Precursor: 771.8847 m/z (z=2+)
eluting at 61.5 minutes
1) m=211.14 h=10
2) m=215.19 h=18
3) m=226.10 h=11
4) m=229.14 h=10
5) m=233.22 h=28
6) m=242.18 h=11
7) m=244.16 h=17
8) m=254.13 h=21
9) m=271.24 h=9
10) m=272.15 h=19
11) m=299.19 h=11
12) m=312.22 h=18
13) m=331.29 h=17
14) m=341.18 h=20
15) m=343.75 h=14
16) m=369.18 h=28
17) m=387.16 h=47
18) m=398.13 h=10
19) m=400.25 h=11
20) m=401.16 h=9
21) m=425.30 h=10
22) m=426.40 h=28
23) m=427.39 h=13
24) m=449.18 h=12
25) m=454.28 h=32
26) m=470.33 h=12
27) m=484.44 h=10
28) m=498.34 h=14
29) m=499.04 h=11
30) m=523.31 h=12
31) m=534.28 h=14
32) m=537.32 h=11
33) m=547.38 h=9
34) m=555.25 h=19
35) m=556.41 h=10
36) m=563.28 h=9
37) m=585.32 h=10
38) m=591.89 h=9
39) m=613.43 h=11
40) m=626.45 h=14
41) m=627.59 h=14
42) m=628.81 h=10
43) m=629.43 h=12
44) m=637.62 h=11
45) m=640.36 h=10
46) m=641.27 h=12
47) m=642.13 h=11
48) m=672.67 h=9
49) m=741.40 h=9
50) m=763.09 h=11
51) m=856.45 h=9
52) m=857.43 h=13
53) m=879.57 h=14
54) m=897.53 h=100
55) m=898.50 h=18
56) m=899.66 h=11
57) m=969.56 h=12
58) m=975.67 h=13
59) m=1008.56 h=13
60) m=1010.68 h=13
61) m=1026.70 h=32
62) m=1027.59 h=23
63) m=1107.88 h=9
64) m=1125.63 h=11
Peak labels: 233.22 = y2 +LT, 244.16 = b3 +AGD, 341.18 = b4 +P, 454.28 = b5 +I, 555.25 = b6 +T, 626.45 = b7 +A, 741.40 = b8 +D, 856.45 = b9 +D, 969.56 = b10 +L, 1026.70 = b11 +G, 1125.63 = b12 +V, 215.19 = y2-H2O, 400.25 = y5-H2O, 226.10 = b3-H2O, 537.32 = b6-H2O, 1008.56 = b11-H2O, 763.09 = precursor-H2O²⁺, 1027.59 = b11 iso1
Assignment: AGDPITADDLGVGGALT
Probability correct: 0.99
Mods: none | Formula: C65H107N17O26 | Monoisotopic mass: 1541.7573 Da | Backbone bonds with an ion: 11 of 16 | Measured neutral mass: 1541.755 Da | Residues whose order the peaks leave open: A1-D3, G13-A15, L16-T17

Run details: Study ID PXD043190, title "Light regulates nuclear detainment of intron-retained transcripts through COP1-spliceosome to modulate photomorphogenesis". The sample was sourced from Arabidopsis thaliana. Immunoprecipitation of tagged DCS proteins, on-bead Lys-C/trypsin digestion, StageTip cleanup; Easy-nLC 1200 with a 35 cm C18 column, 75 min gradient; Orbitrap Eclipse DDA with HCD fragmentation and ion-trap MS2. Recorded for this sample: genotype: DCS4 overexpression (Flag tag); treatment: immunoprecipitation bait DCS4 (Flag tag). The digesting enzyme was trypsin. Note that fragmentation was by HCD. The fragment scans are low resolution (about ±0.5 m/z).